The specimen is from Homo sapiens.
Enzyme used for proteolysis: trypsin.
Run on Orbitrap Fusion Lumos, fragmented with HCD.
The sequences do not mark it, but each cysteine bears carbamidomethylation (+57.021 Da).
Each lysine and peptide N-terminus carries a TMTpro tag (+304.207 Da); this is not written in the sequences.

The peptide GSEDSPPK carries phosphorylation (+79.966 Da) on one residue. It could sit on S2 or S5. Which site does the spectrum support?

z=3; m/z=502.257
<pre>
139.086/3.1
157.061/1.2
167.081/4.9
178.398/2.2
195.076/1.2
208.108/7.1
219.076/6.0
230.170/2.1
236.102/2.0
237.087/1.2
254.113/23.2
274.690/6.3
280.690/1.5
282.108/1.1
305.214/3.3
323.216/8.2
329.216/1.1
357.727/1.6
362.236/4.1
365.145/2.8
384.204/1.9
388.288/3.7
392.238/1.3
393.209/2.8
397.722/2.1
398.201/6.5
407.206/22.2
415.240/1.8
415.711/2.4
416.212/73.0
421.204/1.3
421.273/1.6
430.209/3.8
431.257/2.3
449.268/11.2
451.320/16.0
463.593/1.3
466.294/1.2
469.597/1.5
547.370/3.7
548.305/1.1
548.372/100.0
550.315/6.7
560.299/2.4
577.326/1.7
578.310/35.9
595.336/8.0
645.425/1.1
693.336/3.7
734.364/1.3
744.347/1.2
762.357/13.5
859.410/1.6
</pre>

It sits on S5: GSEDS(ph)PPK. The observation of b2 at 449.268, b3 at 578.310 and b4 at 693.336 is consistent with S5 and inconsistent with S2.

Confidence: confident, 99%
Annotation:
mz,ion
274.690,y2^2+
305.214,intact tag
323.216,y3^2+
357.727,y4-98^2+
362.236,b1
398.201,y4-17^2+
415.240,y5-98^2+
421.273,a2
431.257,b2-18
449.268,b2
451.320,y1
469.597,prec-98^3+
548.372,y2
550.315,a3
560.299,b3-18
578.310,b3
645.425,y3
693.336,b4
762.357,b5-98
859.410,b6-98